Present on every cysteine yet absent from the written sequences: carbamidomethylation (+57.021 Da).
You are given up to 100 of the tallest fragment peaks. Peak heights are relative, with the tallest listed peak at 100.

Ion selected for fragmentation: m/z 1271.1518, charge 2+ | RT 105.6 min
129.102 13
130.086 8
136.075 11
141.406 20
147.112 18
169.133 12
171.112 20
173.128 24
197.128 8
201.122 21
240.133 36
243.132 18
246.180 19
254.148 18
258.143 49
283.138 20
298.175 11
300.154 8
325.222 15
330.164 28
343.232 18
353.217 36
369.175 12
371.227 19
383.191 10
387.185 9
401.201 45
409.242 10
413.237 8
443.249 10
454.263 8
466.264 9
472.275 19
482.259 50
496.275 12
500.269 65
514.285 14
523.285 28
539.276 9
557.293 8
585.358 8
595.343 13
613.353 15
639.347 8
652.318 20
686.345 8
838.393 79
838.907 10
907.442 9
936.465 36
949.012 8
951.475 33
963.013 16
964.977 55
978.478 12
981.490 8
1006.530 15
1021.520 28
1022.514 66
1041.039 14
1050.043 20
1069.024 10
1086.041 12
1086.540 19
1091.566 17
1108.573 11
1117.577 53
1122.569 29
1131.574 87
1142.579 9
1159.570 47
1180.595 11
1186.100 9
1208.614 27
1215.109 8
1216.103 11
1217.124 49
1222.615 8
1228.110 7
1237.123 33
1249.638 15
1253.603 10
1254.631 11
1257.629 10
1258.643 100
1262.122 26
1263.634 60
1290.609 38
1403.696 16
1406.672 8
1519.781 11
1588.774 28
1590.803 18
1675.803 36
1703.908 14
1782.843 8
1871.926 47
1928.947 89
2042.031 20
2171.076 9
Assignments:
  147.112 y(1) +K
  246.180 y(2) +V
  409.242 y(3) +Y
  466.264 y(4) +G
  523.285 y(5) +G
  838.393 y(8) +GEE
  951.475 y(9) +I
  1022.514 y(10) +A
  1159.570 y(11) +H
  1290.609 y(12) +M
  1403.696 y(13) +I
  1588.774 y(15) +GQ
  1675.803 y(16) +S
  1871.926 y(18) +PV
  936.465 y(18)++
  1928.947 y(19) +G
  964.977 y(19)++
  2042.031 y(20) +I
  1021.520 y(20)++
  2171.076 y(21) +E
  1086.041 y(21)++
  1142.579 y(22)++ +I
  1186.100 y(23)++ +S
  171.112 b(2) +VA
  258.143 b(3) +S
  371.227 b(4) +I
  500.269 b(5) +E
  613.353 b(6) +I
  1519.781 b(15)
  1703.908 b(17) +AI
  129.102 y(1)-H2O
  130.086 y(1)-NH3
  240.133 b(3)-H2O
  353.217 b(4)-H2O
  482.259 b(5)-H2O
  595.343 b(6)-H2O
  343.232 a(4)
  472.275 a(5)
  585.358 a(6)
  169.133 internal PV-CO
  173.128 internal SI-CO
  197.128 internal PV
  201.122 internal SI
  243.132 internal IE
  254.148 internal GPV
  300.154 internal EIG
  330.164 internal SIE
  401.201 internal ASIE
  413.237 internal IEIG
  443.249 internal SIEI
  136.075 immonium Y
  1086.540 y(21)++ isotope
Best candidate: VASIEIGPVSGQIMHAIGEEGGYVK
Probability: 0.99
Modifications: none
Theoretical neutral mass: 2540.2945 Da
Precursor mass error: -2.1 ppm
Matched intensity: 60%
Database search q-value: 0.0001
Source protein: Titin (Ttn, A2ASS6)
Taxon: Mus musculus
Residues the ladder does not order: V1-A2, P8-V9, G11-Q12, G18-E20

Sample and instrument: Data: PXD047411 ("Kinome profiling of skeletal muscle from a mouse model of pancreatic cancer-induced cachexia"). The analysed material came from Mus musculus. The study examines how pancreatic cancer-induced cachexia changes the active kinome of skeletal muscle. Mice received orthotopic pancreatic cancer cells or a sham surgery. Quadriceps muscle was collected when tumour-bearing mice showed cachexia and was profiled by kinase inhibitor bead enrichment and LC-MS/MS. Sample details: strain: C57BL/6J; material: quadriceps muscle; extract: multiplexed kinase inhibitor bead enrichment. The proteins were cleaved with trypsin. Recorded with HCD fragmentation (instrument: Q Exactive HF).